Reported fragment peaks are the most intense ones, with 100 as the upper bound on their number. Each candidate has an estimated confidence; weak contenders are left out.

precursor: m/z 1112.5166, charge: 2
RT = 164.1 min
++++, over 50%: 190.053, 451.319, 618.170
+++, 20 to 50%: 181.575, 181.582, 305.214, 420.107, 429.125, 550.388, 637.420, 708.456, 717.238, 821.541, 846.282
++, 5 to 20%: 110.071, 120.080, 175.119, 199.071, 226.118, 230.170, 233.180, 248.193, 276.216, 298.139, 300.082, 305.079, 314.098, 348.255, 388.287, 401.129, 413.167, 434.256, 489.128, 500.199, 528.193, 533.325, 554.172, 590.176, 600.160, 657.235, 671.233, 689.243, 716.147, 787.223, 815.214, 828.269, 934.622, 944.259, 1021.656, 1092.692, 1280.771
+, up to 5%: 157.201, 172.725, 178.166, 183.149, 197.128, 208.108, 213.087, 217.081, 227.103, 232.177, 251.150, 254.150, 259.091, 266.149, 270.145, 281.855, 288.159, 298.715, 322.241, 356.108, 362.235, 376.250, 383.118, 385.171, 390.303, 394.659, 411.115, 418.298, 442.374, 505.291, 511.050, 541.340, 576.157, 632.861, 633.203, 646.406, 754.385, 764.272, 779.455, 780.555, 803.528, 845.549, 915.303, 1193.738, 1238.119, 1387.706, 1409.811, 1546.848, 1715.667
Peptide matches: {"(ac)-M(ox)DDS(ph)EVESTASILASVK(tmtpro)": "99%"}
Molecular formula: C83[13C]7H152N19[15N]2O39PS
Calculated monoisotopic mass: 2223.0190 Da
Matched intensity: 57%
Bonds covered: 15 of 16
Residues whose order the peaks leave open: S4-E5
Annotation:
451.319,y1
618.170,b5-H3PO4
190.053,b1
637.420,y3
821.541,y5
420.107,b3
708.456,y4
550.388,y2
717.238,b6-H3PO4
305.214,tag ion
846.282,b7-H3PO4
815.214,b6
1021.656,y7
1092.692,y8
489.128,b4-H3PO4
1280.771,y10
934.622,y6
199.071,internal ES-H2O
716.147,b5
944.259,b7
787.223,a6
305.079,b2
356.108,b3-CH4SO
1409.811,y11
1193.738,y9
217.081,internal ES
803.528,y5-H2O

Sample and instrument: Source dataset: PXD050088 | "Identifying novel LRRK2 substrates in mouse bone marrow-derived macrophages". Derived from Mus musculus. Recorded for this sample: material: bone marrow-derived macrophages. Proteolysis was carried out with trypsin. The fragmentation method was HCD, and the measurements were made on Orbitrap Eclipse.